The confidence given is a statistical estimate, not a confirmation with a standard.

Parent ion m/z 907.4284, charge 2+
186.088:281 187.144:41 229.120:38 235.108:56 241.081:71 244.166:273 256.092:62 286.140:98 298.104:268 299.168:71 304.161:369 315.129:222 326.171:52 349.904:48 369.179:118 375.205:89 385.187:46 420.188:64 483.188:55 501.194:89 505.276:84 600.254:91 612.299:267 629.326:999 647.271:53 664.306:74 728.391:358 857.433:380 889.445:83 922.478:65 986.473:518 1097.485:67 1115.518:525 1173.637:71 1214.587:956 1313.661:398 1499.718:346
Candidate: NAEGEVVEEEVPVEER (confident)
Modifications: none
Calculated monoisotopic mass: 1812.8378 Da
Precursor error: +2.5 ppm
Matched intensity: 81%
Bond coverage: 10 of 15
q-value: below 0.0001
Protein: Transmembrane protein (LMXM_20_0240, E9AUG4)
Position in protein: 222-237
Precursor neutral mass: 1812.842 Da
Identified fragments: 629.326 (y5), 1214.587 (y10), 1115.518 (y9), 986.473 (y8), 1313.661 (y11), 857.433 (y7), 304.161 (y2), 728.391 (y6), 1499.718 (y13), 186.088 (b2), 298.104 (b3-NH3), 612.299 (y5-NH3), 315.129 (b3), 286.140 (internal GEV), 600.254 (b6), 501.194 (b5), 483.188 (b5-H2O), 326.171 (internal EVP), 229.120 (internal EV)

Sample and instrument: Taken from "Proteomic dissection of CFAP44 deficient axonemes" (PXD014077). Species sampled: Leishmania mexicana MHOM/GT/2001/U1103. Promastigotes extracted with 1% octylglucoside, then 1M NaCl; flagellar skeletons purified by sucrose gradient centrifugation; FASP tryptic digestion; LC-MS/MS on Q Exactive; label-free quantitation (SINQ). Sample conditions: strain: MHOM/GT/2001/U1103 Cas9 T7; material: flagellar skeletons (axonemes) of promastigotes; genotype: parental (Cas9 T7); extract: detergent- and salt-insoluble flagellar skeleton fraction. Digestion protease: trypsin. The mass spectrometer used was Q Exactive, with HCD as the fragmentation method.